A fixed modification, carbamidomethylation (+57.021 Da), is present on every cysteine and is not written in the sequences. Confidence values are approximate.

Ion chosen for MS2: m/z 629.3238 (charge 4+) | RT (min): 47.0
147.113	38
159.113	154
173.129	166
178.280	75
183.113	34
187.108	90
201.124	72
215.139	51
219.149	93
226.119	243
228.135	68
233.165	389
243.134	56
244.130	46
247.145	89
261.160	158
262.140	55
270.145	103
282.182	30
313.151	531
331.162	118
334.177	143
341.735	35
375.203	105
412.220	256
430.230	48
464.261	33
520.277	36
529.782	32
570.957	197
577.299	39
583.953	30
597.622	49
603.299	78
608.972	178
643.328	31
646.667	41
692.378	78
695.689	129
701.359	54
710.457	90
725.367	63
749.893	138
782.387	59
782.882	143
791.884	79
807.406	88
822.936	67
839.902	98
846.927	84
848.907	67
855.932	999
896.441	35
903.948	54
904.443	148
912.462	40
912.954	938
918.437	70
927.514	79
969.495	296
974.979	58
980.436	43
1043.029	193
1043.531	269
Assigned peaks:
147.113 y1
262.140 y2
692.378 y11^2
749.893 y12^2
807.406 y13^2
855.932 y14^2
570.957 y14^3
912.954 y15^2
608.972 y15^3
969.495 y16^2
646.667 y16^3
1043.029 y17^2
695.689 y17^3
244.130 b2
331.162 b3
430.230 b4
577.299 b5
912.462 y7-18
846.927 y14-18^2
903.948 y15-18^2
904.443 y15-17^2
226.119 b2-18
313.151 b3-18
412.220 b4-18
159.113 SV-28 internal
173.129 IS-28 internal
183.113 IS-18 internal
187.108 SV internal
201.124 IS internal
219.149 VF-28 internal
228.135 IN internal
233.165 FI-28 internal
247.145 VF internal
261.160 FI internal
334.177 SVF internal
375.203 FIN internal
1043.531 y17^2 13C
Best match: [Carbamyl]-SISVFINPDDVTRPHFRIDDK (highly likely)
Molecular formula: C111H172N32O35 | Theoretical neutral mass: 2513.2663 Da | Precursor mass error: -0.1 ppm | Bonds covered: 11 of 20 | Measured neutral mass: 2513.266 Da

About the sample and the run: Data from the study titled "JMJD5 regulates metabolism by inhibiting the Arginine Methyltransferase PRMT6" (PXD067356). Species in the dataset: Homo sapiens and Mus musculus. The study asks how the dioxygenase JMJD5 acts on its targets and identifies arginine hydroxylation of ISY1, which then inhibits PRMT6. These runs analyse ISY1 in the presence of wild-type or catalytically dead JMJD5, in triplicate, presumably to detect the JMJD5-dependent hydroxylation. Experimental condition: genotype: JMJD5 catalytically dead mutant. The digest was prepared with trypsin. MS2 spectra: HCD, acquired on Orbitrap Fusion Lumos.